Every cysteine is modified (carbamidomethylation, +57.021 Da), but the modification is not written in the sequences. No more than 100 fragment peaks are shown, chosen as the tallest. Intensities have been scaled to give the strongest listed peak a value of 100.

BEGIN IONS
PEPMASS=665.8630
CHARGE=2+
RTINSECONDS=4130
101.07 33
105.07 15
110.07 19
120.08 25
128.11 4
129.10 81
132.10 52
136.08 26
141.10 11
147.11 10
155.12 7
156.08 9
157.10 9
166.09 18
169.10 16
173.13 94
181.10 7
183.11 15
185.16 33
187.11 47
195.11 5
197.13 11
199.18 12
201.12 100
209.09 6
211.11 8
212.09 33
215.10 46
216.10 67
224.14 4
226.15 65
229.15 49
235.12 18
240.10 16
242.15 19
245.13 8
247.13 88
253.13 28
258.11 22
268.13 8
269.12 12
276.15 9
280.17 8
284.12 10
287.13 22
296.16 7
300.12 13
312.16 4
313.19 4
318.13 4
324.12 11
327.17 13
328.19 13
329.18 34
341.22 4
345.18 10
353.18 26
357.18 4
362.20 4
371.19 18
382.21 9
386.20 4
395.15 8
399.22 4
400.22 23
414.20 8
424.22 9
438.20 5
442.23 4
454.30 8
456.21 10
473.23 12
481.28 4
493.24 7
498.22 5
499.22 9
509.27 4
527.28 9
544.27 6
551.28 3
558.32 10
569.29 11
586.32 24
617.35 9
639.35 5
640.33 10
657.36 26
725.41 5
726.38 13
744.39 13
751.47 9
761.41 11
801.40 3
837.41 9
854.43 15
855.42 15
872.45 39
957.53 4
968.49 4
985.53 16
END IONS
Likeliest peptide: SKEQLASQLVDL (98%)
Formula: C57H99N15O21; Calculated monoisotopic mass: 1329.7140 Da; Matched intensity: 33%; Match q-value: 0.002; Species: Saccharomyces cerevisiae; Specificity: one end was not made by the enzyme; Order not fixed by the main ion series: S1-E3
Peaks accounted for: {"imm Q": 101.07, "y1": 132.10, "y2": 247.13, "internal-ASQ-H2O": 269.12, "internal-ASQ": 287.13, "internal-QLA": 313.19, "b3-H2O": 327.17, "y3-H2O": 328.19, "b6^2": 329.18, "internal-QLV": 341.22, "b3": 345.18, "internal-EQL-H2O": 353.18, "internal-EQL": 371.19, "internal-KEQ": 386.20, "internal-QLAS": 400.22, "internal-EQLA": 442.23, "b4-NH3": 456.21, "b4": 473.23, "a5": 558.32, "b5-NH3": 569.29, "b5": 586.32, "b6-H2O": 639.35, "b6-NH3": 640.33, "b6": 657.36, "b7-H2O": 726.38, "b7": 744.39, "b8-H2O": 854.43, "b8-NH3": 855.42, "b8": 872.45, "a9": 957.53, "b9-NH3": 968.49, "b9": 985.53}

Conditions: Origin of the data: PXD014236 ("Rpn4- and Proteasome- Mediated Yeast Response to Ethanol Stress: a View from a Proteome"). Taxonomy: Saccharomyces cerevisiae. Recorded for this sample: medium: YPD. Protease: trypsin. Analysis was carried out on Q Exactive HF.